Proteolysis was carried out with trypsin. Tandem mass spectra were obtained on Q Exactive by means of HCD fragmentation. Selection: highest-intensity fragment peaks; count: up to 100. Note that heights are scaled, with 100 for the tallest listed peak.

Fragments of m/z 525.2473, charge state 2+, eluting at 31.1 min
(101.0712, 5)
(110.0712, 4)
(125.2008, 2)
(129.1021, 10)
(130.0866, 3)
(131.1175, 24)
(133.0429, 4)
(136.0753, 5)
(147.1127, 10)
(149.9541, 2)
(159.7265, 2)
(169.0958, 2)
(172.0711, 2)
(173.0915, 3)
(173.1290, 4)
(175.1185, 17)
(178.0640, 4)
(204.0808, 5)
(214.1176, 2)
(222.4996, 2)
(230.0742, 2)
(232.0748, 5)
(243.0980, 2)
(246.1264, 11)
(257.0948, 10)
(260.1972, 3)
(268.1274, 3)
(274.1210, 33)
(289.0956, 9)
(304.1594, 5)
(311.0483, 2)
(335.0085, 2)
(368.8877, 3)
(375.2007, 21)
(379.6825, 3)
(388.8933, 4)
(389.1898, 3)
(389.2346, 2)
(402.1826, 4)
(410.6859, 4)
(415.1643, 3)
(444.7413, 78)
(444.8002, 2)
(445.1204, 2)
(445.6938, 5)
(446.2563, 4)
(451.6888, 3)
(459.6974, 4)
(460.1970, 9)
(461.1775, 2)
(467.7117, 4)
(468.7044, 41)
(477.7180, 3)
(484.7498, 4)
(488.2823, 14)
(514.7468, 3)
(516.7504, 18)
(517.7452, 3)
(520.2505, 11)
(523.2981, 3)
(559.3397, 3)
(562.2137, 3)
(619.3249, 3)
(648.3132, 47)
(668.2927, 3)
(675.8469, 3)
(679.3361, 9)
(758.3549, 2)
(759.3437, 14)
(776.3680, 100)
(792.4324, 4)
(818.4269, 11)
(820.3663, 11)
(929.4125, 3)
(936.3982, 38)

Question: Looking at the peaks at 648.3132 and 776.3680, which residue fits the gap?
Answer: The gap amounts to 128.0548; the matching residue is glutamine (Q) at residue mass 128.0586.

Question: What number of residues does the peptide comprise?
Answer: Number of residues: 8.

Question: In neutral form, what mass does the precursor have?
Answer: The neutral mass is 1048.480 Da, from (m/z − 1.00728) × 2.

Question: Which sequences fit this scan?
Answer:
1. IC(+57.02)QC(+57.02)LAER [confident]

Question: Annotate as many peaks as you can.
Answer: 776.3680 is y6, 648.3132 is y5, 468.7044 is y7^2+, 936.3982 is y7, 274.1210 is b2, 375.2007 is y3, 175.1185 is y1, 759.3437 is y6-17, 488.2823 is y4, 246.1264 is a2, 289.0956 is internal-C(+57.02)Q, 460.1970 is y7-17^2+, 101.0712 is imm. Q, 304.1594 is y2, 402.1826 is b3, 459.6974 is y7-18^2+, 133.0429 is imm. C(cam), 379.6825 is y6-18^2+, 562.2137 is b4, 758.3549 is y6-18

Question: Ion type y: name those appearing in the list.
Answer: y1, y2, y3, y4, y5, y6 and y7.

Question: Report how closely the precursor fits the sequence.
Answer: The theoretical value, m/z 525.2470, yields a relative error of +0.6 ppm.

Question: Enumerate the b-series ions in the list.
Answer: b2, b3 and b4.

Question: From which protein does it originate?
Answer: Pulmonary surfactant-associated protein B (SFTPB, P07988), residues 245 to 252.